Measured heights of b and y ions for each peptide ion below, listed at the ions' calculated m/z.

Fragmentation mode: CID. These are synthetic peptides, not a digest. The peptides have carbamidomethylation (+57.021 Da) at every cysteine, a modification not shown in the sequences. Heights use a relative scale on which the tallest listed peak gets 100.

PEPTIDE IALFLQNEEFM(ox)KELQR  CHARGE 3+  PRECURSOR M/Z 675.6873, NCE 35
BEGIN PEAKS
273.156 1% y4++
298.213 5% b3
303.178 1% y2
337.203 1% y5++
410.721 1% y6++
416.262 2% y3
445.281 7% b4
484.255 3% y7++
545.304 1% y4
548.776 3% y8++
558.365 5% b5
613.298 2% y9++
670.319 1% y10++
673.399 1% y5
686.424 1% b6
734.348 27% y11++
740.879 1% b12++
790.891 57% y12++
800.466 1% b7
805.400 1% b13++
820.435 1% y6
864.425 74% y13++
920.967 100% y14++
925.971 1% b15++
929.509 1% b8
956.485 23% y15++
967.503 1% y7
1058.552 1% b9
1205.620 1% b10
1225.588 1% y9
1352.656 1% b11
END PEAKS

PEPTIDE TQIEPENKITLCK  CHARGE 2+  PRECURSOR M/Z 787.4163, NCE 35
BEGIN PEAKS
230.114 9% b2
307.143 11% y2
343.198 11% b3
420.228 5% y3
470.740 1% b8++
472.240 13% b4
503.273 1% y8++
521.275 13% y4
527.282 1% b9++
551.800 22% y9++
569.293 1% b5
577.806 2% b10++
616.321 6% y10++
634.348 6% b11++
634.359 6% y5
672.863 28% y11++
698.336 2% b6
714.364 2% b12++
736.893 2% y12++
762.454 5% y6
812.378 1% b7
876.497 7% y7
940.473 2% b8
1005.540 2% y8
1053.557 9% b9
1102.593 100% y9
1154.605 6% b10
1231.635 23% y10
1267.689 11% b11
1344.719 17% y11
1427.720 4% b12
END PEAKS

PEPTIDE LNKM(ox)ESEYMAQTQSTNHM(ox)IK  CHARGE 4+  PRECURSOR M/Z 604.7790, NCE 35
BEGIN PEAKS
182.102 1% y4+++
204.120 1% y3++
220.116 1% y5+++
228.134 4% b2
252.136 1% b4++
260.197 2% y2
325.496 1% y8+++
356.229 1% b3
359.178 4% y9+++
360.173 4% b6++
380.195 3% y6++
401.864 3% y10+++
407.232 4% y3
424.695 14% b7++
469.224 13% y12+++
487.740 13% y8++
503.265 4% b4
506.226 18% b8++
523.578 15% y13+++
538.264 20% y9++
544.291 8% y4
566.592 4% y14+++
571.746 20% b9++
595.603 56% y15+++
632.307 6% b5
637.812 100% y11++
658.334 3% y5
671.294 8% b11++
687.629 4% y17+++
703.332 58% y12++
719.339 11% b6
719.640 11% b18+++
721.818 8% b12++
730.327 31% y18+++
757.334 38% b19+++
759.382 4% y6
768.342 25% y19+++
784.863 60% y13++
785.847 27% b13++
829.363 3% b14++
846.414 8% y7
848.382 14% b7
849.385 22% y14++
879.887 2% b15++
892.901 2% y15++
936.909 2% b16++
957.422 2% y16++
974.472 1% y8
1005.438 1% b17++
1011.445 5% b8
1030.940 1% y17++
1075.520 2% y9
1094.987 1% y18++
1135.498 1% b19++
1142.486 1% b9
1203.579 1% y10
END PEAKS

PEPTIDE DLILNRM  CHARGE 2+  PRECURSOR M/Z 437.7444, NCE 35
BEGIN PEAKS
150.058 3% y1
229.118 41% b2
267.147 1% y4++
306.159 2% y2
323.689 17% y5++
342.202 47% b3
363.219 5% b6++
380.231 1% y6++
420.202 27% y3
455.286 10% b4
533.286 100% y4
569.329 1% b5
646.370 57% y5
725.430 10% b6
759.455 1% y6
END PEAKS

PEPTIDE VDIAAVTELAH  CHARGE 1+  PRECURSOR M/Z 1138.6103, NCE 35
BEGIN PEAKS
328.187 2% b3
340.198 6% y3
399.224 6% b4
469.241 15% y4
470.261 27% b5
569.329 27% b6
570.288 47% y5
669.357 19% y6
670.377 14% b7
740.394 24% y7
799.420 87% b8
811.431 15% y8
912.504 98% b9
924.515 100% y9
983.541 89% b10
1039.542 2% y10
END PEAKS

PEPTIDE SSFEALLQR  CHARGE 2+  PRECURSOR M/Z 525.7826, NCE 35
BEGIN PEAKS
175.071 19% b2
175.119 19% y1
265.176 1% y4++
300.695 1% y5++
303.178 58% y2
322.140 7% b3
365.216 1% y6++
416.262 94% y3
438.751 100% y7++
451.182 32% b4
482.267 5% y8++
522.219 1% b5
529.346 1% y4
600.383 75% y5
635.304 55% b6
729.425 50% y6
748.388 45% b7
876.446 55% b8
876.494 55% y7
963.526 1% y8
END PEAKS